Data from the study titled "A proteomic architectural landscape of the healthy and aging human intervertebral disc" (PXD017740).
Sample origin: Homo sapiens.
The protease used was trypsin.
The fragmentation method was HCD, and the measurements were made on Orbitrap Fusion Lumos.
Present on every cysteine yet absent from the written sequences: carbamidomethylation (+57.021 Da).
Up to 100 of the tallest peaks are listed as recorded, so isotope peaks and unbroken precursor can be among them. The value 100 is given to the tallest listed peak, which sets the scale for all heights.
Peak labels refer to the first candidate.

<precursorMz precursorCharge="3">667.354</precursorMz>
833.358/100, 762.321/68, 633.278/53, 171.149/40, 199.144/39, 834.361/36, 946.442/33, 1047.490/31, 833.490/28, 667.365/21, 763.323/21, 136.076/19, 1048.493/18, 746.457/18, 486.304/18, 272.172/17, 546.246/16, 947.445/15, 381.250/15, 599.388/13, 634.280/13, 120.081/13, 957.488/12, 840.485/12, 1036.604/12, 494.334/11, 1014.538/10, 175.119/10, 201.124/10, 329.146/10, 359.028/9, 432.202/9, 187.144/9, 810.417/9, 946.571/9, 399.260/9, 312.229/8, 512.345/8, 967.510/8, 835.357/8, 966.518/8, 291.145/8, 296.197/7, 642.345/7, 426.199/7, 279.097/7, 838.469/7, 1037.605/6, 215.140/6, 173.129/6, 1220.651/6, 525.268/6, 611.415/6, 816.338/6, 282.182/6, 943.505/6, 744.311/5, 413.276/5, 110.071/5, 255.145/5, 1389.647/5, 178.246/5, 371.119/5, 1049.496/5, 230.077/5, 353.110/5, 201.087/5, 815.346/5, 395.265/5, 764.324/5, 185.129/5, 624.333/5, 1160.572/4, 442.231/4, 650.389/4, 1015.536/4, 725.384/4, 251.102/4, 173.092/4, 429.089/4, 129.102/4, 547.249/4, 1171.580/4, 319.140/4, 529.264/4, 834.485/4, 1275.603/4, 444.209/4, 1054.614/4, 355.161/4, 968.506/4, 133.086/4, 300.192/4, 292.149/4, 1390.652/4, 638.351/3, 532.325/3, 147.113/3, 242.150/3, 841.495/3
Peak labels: 175.12 y1, 272.17 y2, 432.20 y3, 546.25 y4, 633.28 y5, 762.32 y6, 833.36 y7, 946.44 y8, 1047.49 y9, 1160.57 y10, 1275.60 y11, 1389.65 y12, 199.14 b2, 312.23 b3, 399.26 b4, 512.35 b5, 611.42 b6, 840.49 b8, 1054.61 b10, 255.15 y2-NH3, 744.31 y6-H2O, 815.35 y7-H2O, 816.34 y7-NH3, 381.25 b4-H2O, 494.33 b5-H2O, 1036.60 b10-H2O, 171.15 a2, 173.09 AE-CO internal, 173.13 LS-CO internal, 185.13 IA internal, 187.14 LT-CO internal, 201.09 AE internal, 201.12 LS internal, 215.14 LT internal, 230.08 ND internal, 282.18 VLS-H2O internal, 300.19 VLS internal, 329.15 VND internal, 413.28 VLSI internal, 442.23 IVND internal, 444.21 NDLT internal, 547.25 y4 isotope, 634.28 y5 isotope, 763.32 y6 isotope, 764.32 y6 2nd isotope, 834.36 y7 isotope, 835.36 y7 2nd isotope, 841.50 b8 isotope, 947.45 y8 isotope, 1037.61 b10-H2O isotope, 1048.49 y9 isotope, 1049.50 y9 2nd isotope, 1390.65 y12 isotope
Likeliest peptide: VVLSIVNDLTIAESNCPR (confident, 99%)
Elemental formula: C85H146N24O29S
Calculated monoisotopic mass: 1999.0408 Da
Share of listed intensity explained: 68%
Taxon: Homo sapiens
Observed mass: 1999.040 Da
Order taken from the database: none